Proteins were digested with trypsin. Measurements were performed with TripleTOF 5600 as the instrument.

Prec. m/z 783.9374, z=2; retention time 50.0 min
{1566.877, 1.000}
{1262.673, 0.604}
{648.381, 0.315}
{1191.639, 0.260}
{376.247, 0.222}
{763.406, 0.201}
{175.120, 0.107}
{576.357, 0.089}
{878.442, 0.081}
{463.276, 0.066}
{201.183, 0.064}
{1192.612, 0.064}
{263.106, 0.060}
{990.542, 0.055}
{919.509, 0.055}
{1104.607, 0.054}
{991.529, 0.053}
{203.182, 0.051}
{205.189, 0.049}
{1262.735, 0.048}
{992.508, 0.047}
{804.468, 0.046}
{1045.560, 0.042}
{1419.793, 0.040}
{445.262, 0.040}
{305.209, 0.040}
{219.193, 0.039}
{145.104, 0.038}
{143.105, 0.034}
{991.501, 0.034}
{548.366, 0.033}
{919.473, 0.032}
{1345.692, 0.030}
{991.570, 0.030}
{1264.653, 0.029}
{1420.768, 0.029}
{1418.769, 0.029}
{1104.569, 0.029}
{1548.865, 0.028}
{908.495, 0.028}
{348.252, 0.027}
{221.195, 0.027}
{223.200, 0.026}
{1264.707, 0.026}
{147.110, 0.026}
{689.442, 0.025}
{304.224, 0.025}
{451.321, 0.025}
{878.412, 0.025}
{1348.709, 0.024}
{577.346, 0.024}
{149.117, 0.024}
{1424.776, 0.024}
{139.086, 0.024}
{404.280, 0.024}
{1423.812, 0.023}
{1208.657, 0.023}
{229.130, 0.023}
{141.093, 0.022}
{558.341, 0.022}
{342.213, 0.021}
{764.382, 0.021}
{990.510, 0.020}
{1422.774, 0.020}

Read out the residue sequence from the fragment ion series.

Since the precursor at m/z 783.9374 has charge 2+, its neutral mass is 1565.860 Da.

We read the y series from the C-terminus, starting from water plus a proton (19.018):
y1 175.120: +156.102 = R
y(n) 577.346: +402.226 = residues left unassigned
y(n) 648.381: +71.035 = A
y(n) 763.406: +115.025 = D
y(n) 878.442: +115.036 = D
y(n) 991.529: +113.087 = L/I
y(n) 1104.607: +113.078 = L/I
y(n) 1191.639: +87.032 = S
Whole peptide (MH+) minus the last y ion: 375.23 = A with the terminal +304.21

b series (read from the N-terminus; start 1.007, a proton):
b1 376.247: +375.240 = A with the terminal +304.21
b2 463.276: +87.029 = S
b3 576.357: +113.081 = L/I
b4 689.442: +113.085 = L/I
b5 804.468: +115.026 = D
b6 919.509: +115.041 = D
b7 990.542: +71.033 = A
b9 1208.657: +218.115 = maybe A + F; order not shown
From the end of the b ladder to the whole peptide (MH+, less water): 340.20 = residues left unassigned

From b 1208.657, y 175.120 and the neutral mass: 184.10 = maybe P + S; order not shown

Together the steps give (itraq8)-ASLLDDA<218.115><184.10>R, with each open stretch written as its mass. Leu and Ile weigh the same, so both are written L.

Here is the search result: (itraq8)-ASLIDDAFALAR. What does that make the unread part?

218.115 Da is FA, whose residues add up to 218.106.
184.10 Da is LA, whose residues add up to 184.121.
The peptide's calculated mass is 1565.872 Da.

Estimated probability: 0.99
Assignments:
* 175.12 = y1
* 229.13 = y2-NH3
* 342.21 = y3-NH3
* 348.25 = a1
* 376.25 = b1
* 463.28 = b2
* 548.37 = a3
* 576.36 = b3
* 577.35 = y5
* 648.38 = y6
* 689.44 = b4
* 763.41 = y7
* 804.47 = b5
* 878.44 = y8
* 919.51 = b6
* 990.54 = b7
* 991.53 = y9
* 1104.61 = y10
* 1191.64 = y11
* 1208.66 = b9
* 1566.88 = p